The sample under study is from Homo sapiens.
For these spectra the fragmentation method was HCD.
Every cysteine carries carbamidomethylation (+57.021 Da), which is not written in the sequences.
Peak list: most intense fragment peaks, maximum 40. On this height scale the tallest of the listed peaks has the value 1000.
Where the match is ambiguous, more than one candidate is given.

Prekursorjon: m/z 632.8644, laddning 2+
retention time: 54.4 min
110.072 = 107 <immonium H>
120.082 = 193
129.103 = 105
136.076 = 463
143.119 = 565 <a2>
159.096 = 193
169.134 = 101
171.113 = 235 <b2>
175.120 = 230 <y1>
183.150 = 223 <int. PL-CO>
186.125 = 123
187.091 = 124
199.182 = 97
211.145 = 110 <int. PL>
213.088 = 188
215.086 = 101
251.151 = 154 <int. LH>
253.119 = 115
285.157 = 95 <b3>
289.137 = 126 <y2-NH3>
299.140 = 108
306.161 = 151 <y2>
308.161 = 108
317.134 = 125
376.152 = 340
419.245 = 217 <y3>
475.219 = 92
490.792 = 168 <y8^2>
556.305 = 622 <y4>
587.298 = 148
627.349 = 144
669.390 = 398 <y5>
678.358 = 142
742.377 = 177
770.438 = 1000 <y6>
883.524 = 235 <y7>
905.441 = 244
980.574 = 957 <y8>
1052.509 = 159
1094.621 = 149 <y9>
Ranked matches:
- GINPLTLHIMR [99%]
Modifications: none | Theoretical neutral mass: 1263.7122 Da | Precursor error: +1.6 ppm | Intensity explained: 62%